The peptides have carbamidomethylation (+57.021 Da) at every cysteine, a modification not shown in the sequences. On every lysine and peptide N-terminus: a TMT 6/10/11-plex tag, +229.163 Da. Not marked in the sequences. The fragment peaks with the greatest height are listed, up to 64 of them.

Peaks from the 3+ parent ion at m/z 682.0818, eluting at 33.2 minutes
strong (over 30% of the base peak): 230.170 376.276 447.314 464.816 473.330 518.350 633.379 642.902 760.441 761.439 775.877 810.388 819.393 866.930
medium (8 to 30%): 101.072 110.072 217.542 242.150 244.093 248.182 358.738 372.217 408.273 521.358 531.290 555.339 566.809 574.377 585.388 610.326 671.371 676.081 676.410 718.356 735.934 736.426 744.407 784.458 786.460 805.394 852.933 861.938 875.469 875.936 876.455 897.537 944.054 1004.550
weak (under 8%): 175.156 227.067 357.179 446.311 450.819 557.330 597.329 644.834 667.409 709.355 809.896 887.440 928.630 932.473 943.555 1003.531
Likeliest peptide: KEVLLQN(deam)GETPK - 99%
Elemental formula: C83[13C]12H161N18[15N]3O27
Theoretical neutral mass: 2043.2184 Da
Precursor error: +2.5 ppm
Share of listed intensity explained: 35%
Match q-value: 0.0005
Protein's organism: Rattus norvegicus
Neutral mass: 2043.224 Da
Residues whose order the peaks leave open: K1-E2, G8-E9
Annotation:
m/z 376.28: y1
m/z 473.33: y2
m/z 574.38: y3
m/z 760.44: y5
m/z 875.47: y6
m/z 1003.53: y7
m/z 358.74: b2²⁺
m/z 408.27: b3²⁺
m/z 928.63: b4
m/z 464.82: b4²⁺
m/z 521.36: b5²⁺
m/z 585.39: b6²⁺
m/z 642.90: b7²⁺
m/z 735.93: b9²⁺
m/z 786.46: b10²⁺
m/z 676.08: prec-H2O³⁺
m/z 676.41: prec-NH3³⁺
m/z 357.18: int(LQN(deam))
m/z 101.07: imm Q
m/z 230.17: intact tag

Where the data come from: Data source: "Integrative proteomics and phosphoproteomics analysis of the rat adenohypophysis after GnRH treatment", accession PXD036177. Organism of origin: Rattus norvegicus. The peptides result from digestion with trypsin. Instrument: Q Exactive HF, HCD.